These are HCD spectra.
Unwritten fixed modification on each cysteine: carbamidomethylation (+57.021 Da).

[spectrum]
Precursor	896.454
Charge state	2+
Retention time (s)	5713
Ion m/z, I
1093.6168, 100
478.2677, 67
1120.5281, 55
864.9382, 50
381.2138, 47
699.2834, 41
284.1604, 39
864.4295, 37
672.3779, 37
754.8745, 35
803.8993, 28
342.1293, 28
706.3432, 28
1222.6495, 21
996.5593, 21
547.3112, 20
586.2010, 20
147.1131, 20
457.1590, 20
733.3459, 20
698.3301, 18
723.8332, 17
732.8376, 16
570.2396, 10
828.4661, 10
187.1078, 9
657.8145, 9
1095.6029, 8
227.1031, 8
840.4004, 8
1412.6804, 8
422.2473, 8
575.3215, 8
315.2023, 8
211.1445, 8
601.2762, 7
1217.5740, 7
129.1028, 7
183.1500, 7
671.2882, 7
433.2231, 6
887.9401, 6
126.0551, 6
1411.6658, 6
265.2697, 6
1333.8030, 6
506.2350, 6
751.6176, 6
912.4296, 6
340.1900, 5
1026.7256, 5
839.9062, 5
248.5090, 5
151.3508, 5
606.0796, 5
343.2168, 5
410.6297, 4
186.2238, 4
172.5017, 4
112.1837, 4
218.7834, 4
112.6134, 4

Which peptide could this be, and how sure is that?
1. LPEDDEPPARPPPPPPA (confidence 99%)

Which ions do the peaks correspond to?
183.15: a2+, 187.11: y2+, 211.14: b2+, 227.10: internal-PE, 284.16: y3+, 340.19: b3+, 342.13: internal-PED, 381.21: y4+, 457.16: internal-PEDD, 478.27: y5+, 547.31: y11++, 570.24: b5+, 575.32: y6+, 586.20: internal-PEDDE, 657.81: b12++, 671.29: a6+, 672.38: y7+, 699.28: b6+, 706.34: b13++, 754.87: b14++, 828.47: y8+, 839.91: y16++, 840.40: y16++ iso1, 887.94: parent-NH3++, 996.56: y10+, 1093.62: y11+, 1120.53: b10+, 1217.57: b11+, 1222.65: y12+, 1411.67: b13+, 1412.68: b13+ iso1

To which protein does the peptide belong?
Reticulon-4 (RTN4, Q9NQC3), residues 133 to 149.